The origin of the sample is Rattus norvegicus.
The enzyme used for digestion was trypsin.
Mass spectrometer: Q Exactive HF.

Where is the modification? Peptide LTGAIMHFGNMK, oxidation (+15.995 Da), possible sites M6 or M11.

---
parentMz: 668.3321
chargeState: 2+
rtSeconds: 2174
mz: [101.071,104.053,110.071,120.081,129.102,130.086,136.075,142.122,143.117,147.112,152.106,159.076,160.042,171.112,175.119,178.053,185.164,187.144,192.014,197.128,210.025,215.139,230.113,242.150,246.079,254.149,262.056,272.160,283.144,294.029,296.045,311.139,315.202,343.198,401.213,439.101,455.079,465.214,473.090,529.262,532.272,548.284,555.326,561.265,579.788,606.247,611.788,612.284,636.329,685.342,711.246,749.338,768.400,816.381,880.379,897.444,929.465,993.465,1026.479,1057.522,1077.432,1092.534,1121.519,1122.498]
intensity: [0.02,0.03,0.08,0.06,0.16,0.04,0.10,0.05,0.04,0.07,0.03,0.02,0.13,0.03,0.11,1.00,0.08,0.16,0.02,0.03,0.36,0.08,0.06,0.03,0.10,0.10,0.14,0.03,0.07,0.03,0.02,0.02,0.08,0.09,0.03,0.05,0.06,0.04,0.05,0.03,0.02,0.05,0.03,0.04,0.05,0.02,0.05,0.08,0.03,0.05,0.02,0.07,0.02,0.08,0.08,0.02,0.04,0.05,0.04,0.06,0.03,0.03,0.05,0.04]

The site is M11, that is, LTGAIMHFGNM[+15.9949]K. With the modification on M11 there is a fit to y4 at 465.214, y5 at 612.284 and y6 at 749.338; with it on M6 there is not.

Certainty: 0.90
Runners-up: LTGAIMHYGNMK (confidence 0.05)
Peak assignments (top candidate): 104.053 imm. M, 110.071 imm. H, 120.081 imm. F, 129.102 y1-H2O, 130.086 y1-NH3, 147.112 y1, 187.144 a2, 197.128 b2-H2O, 215.139 b2, 230.113 internal-TGA, 242.150 internal-GAI, 254.149 b3-H2O, 272.160 b3, 315.202 a4, 343.198 b4, 401.213 y4-CH4SO, 465.214 y4, 529.262 y10-CH4SO++, 548.284 y5-CH4SO, 561.265 y10++, 579.788 y11-CH4SO++, 611.788 y11++, 612.284 y5, 636.329 p-CH4SO++, 685.342 y6-CH4SO, 749.338 y6, 816.381 y7-CH4SO, 880.379 y7, 929.465 y8-CH4SO, 993.465 y8, 1057.522 y10-CH4SO, 1121.519 y10